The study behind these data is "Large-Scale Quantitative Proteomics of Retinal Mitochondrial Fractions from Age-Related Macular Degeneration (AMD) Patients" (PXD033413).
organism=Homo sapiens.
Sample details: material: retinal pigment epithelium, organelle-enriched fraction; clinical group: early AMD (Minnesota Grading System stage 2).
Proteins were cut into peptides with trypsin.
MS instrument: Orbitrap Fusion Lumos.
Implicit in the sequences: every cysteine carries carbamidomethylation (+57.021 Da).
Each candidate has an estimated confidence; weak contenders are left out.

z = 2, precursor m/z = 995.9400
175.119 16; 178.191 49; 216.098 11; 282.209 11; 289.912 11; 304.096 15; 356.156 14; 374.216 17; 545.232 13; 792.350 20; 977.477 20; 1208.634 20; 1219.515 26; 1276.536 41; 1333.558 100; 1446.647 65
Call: GADGMILGGPQSDSDTDAQR
Probability: 90%
Chemical formula: C78H127N25O34S
Mass error: -2.2 ppm
Bonds covered: 7 of 19
Protein match: ATPase family gene 2 protein homolog A (AFG2A, Q8NB90)
Residues: 197-216
Protein's organism: Homo sapiens
Measured neutral mass: 1989.865 Da
Labelled peaks: 175.119 is y1+ | 374.216 is y3+ | 792.350 is y7+ | 1219.515 is y11+ | 1276.536 is y12+ | 1333.558 is y13+ | 1446.647 is y14+ | 545.232 is b6+ | 216.098 is a3+ | 304.096 is int(DGM)